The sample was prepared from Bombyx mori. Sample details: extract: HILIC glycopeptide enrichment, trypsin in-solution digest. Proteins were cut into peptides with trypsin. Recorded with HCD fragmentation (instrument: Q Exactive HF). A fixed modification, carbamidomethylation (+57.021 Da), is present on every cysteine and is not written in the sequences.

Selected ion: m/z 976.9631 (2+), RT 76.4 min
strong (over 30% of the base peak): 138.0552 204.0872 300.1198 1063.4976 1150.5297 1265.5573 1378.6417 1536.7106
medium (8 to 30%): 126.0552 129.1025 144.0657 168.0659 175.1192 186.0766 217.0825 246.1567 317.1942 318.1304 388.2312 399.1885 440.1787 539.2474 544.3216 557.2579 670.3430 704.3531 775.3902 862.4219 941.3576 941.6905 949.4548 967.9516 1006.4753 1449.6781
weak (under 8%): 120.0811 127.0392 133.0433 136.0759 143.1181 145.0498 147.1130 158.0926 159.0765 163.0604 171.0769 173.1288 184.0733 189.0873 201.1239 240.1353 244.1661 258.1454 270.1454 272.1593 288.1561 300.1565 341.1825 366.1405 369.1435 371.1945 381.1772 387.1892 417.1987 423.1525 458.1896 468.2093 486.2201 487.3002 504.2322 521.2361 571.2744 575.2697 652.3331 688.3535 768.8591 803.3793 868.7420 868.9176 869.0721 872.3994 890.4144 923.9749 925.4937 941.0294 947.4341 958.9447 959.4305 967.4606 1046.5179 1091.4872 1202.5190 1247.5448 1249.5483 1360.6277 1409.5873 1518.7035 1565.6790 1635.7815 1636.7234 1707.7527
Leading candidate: SETVSALDSGGSSACGVAAAR (very strong, 99%)
PTMs: only the fixed ones
Elemental formula: C76H129N25O33S
Precursor error: +10.8 ppm
Explained intensity: 71%
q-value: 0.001
Order not fixed by the main ion series: S1-E2
Fragment annotation:
y14: 1265.5573
y13: 1150.5297
y15: 1378.6417
y17: 1536.7106
y12: 1063.4976
b3-H2O: 300.1198
y16: 1449.6781
y4: 388.2312
b3: 318.1304
y11: 1006.4753
y1: 175.1192
y9: 862.4219
precursor-H2O++: 967.9516
b4-H2O: 399.1885
b2: 217.0825
y7: 704.3531
y10: 949.4548
y3: 317.1942
b6-H2O: 557.2579
y2: 246.1567
y6: 544.3216
y8: 775.3902
b7-H2O: 670.3430
b6: 575.2697
b17: 1565.6790
b8: 803.3793
int(TV-CO): 173.1288
b7: 688.3535
y14-H2O: 1247.5448
b4: 417.1987
a2: 189.0873
int(TV): 201.1239
imm C(cam): 133.0433
b5: 504.2322
b5-H2O: 486.2201
int(SALD): 387.1892
b9: 890.4144
b18: 1636.7234
b12: 1091.4872
b14: 1249.5483
y17-H2O: 1518.7035
y19++: 868.9176
int(TVS): 288.1561
y17++: 768.8591
int(SA): 159.0765
y15-H2O: 1360.6277
y18: 1635.7815
b19: 1707.7527
y1-NH3: 158.0926
int(SAL): 272.1593
int(VSA-H2O): 240.1353
int(TVS-H2O): 270.1454
int(ALD): 300.1565
y5: 487.3002
b9-H2O: 872.3994
b15: 1409.5873
b10: 947.4341
int(VSA): 258.1454